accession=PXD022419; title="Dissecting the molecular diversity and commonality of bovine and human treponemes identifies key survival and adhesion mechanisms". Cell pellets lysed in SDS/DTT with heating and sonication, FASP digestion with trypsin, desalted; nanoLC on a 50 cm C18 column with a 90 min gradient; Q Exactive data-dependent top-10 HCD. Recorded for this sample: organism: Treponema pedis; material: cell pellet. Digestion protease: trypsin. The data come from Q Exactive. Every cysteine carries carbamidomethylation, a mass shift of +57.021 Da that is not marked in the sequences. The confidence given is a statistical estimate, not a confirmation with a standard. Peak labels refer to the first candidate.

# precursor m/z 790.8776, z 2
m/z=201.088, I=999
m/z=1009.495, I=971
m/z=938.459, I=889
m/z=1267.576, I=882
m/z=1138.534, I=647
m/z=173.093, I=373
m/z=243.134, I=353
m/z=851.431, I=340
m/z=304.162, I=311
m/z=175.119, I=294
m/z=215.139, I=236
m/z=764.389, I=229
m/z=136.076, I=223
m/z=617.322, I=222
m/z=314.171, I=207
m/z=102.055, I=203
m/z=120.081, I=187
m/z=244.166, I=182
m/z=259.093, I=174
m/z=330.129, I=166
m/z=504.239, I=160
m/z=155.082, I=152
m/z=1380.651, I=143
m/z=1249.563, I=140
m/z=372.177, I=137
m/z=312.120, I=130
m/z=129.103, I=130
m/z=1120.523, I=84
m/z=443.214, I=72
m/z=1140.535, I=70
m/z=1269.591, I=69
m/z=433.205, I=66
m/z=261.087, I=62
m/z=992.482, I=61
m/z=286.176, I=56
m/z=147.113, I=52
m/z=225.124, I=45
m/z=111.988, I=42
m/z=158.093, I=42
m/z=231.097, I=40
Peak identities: 102.055 imm(E), 120.081 imm(F), 158.093 y1-17, 173.093 a2, 175.119 y1, 201.088 b2, 215.139 internal-EI-28, 225.124 internal-EI-18, 231.097 internal-EE-28, 243.134 internal-EI, 259.093 internal-EE, 286.176 a3, 304.162 y2, 312.120 internal-EEA-18, 314.171 b3, 330.129 internal-EEA, 372.177 internal-EIE, 433.205 y3, 443.214 b4, 504.239 y4, 617.322 y5, 764.389 y6, 851.431 y7, 938.459 y8, 992.482 y9-17, 1009.495 y9, 1120.523 y10-18, 1138.534 y10, 1249.563 y11-18, 1267.576 y11, 1380.651 y12
Proposed sequence: AEIEEASSFLAEER (very strong, 99%)
Chemical formula: C67H105N17O27; Calculated monoisotopic mass: 1579.7366 Da; Error: +2.6 ppm; Bonds covered: 12 of 13; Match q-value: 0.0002; Measured neutral mass: 1579.741 Da; Stretches of unproven order: A1-E2